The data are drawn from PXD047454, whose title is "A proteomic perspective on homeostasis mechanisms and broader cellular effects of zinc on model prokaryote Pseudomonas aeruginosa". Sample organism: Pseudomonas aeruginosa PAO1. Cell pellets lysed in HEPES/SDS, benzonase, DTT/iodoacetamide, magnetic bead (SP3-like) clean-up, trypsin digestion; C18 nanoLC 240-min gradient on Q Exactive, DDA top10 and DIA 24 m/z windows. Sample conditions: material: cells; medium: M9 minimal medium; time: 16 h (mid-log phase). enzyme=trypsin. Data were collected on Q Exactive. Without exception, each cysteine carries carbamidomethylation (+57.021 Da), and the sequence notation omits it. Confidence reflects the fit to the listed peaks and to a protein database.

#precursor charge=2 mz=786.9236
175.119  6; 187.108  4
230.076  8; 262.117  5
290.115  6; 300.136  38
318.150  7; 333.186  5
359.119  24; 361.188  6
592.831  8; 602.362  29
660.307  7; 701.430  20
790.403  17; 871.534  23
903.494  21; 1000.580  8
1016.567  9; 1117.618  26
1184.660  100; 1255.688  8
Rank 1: VSMAPSEGLVGLVGTR (99%)
Formula: C67H117N19O22S
Error: -0.9 ppm
From protein: phosphoenolpyruvate--protein phosphotransferase (ptsP, G3XD36)
Residues: 66-81
Organism: Pseudomonas aeruginosa
Order not fixed by the main ion series: V1-S2, P5-S6, G8-L9, G11-V13, G14-T15
Fragment assignments:
175.119  6 <y1>; 187.108  4 <b2>
230.076  8 <?>; 262.117  5 <?>
290.115  6 <internal SMA>; 300.136  38 <b3-H2O>
318.150  7 <b3>; 333.186  5 <y3>
359.119  24 <?>; 361.188  6 <?>
592.831  8 <y12^2>; 602.362  29 <y6>
660.307  7 <?>; 701.430  20 <y7>
790.403  17 <?>; 871.534  23 <y9>
903.494  21 <?>; 1000.580  8 <y10>
1016.567  9 <?>; 1117.618  26 <?>
1184.660  100 <y12>; 1255.688  8 <y13>
Probable co-eluting peptide: NDEVTLIINTTEGR, charge 2, m/z 787.90; its peaks: b2 230.08, b3 359.12, y7 790.40, y8 903.49, y9 1016.57, y10 1117.62